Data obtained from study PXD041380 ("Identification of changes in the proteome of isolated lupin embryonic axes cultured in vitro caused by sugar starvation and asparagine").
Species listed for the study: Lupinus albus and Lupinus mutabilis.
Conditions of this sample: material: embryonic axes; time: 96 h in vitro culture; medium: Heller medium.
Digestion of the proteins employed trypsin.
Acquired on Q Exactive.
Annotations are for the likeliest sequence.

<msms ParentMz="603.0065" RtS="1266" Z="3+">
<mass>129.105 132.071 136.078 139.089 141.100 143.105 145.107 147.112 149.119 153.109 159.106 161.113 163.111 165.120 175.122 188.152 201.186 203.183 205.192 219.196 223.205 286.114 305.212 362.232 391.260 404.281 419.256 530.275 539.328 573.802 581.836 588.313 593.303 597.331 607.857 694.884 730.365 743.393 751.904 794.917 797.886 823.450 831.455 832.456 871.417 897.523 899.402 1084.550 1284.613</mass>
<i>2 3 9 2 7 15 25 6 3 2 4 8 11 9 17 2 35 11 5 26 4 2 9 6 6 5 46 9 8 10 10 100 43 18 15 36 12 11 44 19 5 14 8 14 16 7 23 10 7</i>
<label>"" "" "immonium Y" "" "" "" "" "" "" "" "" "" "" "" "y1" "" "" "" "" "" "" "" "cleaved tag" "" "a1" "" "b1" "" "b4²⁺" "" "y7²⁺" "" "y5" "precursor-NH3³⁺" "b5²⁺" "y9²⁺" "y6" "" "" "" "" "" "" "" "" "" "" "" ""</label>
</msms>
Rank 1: [+304.2054]-NPEK[+304.2054]HPASYR
Assignment confidence: 98%
Formula: C66[13C]14H127N23[15N]2O22
Calculated monoisotopic mass: 1805.9998 Da
Error: -1.2 ppm
Matched intensity: 32%
Bond coverage: 5 of 9
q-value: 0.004
Observed mass: 1805.998 Da
Order not fixed by the main ion series: P2-E3, P6-Y9